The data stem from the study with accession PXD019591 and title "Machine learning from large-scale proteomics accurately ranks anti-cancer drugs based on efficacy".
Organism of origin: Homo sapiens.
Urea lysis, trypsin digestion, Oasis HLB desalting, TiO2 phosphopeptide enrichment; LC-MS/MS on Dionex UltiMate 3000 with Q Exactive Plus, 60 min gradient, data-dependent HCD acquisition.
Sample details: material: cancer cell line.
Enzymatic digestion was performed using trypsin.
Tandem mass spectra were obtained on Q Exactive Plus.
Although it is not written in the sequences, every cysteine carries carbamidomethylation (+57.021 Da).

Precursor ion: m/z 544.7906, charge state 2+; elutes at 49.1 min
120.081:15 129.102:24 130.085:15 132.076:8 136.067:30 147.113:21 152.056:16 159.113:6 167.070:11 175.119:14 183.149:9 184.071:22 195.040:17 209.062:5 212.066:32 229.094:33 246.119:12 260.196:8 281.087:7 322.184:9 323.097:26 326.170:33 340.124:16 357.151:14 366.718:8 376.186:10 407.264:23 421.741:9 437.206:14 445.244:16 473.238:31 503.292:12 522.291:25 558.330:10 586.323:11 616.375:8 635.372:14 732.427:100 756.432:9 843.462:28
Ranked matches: {"NNQPIDFLK": 0.99}
Mods: none | Molecular formula: C49H77N13O15 | Calculated mass: 1087.5662 Da | Precursor mass error: +0.4 ppm | Explained intensity: 64% | Cleavages seen: 7 of 8 | Organism: Homo sapiens | Measured neutral mass: 1087.567 Da | Peptide ends: one end was not made by the enzyme
Fragment assignments: imm(F) 120.08; y1-H2O 129.10; y1-NH3 130.09; y1 147.11; b2-NH3 212.07; b2 229.09; y2 260.20; int. PID 326.17; b3-NH3 340.12; b3 357.15; y6++ 366.72; int. IDF 376.19; y3 407.26; y7-H2O++ 421.74; int. PIDF 473.24; y4 522.29; int. PIDFL 586.32; y5 635.37; y6 732.43; y7-NH3 843.46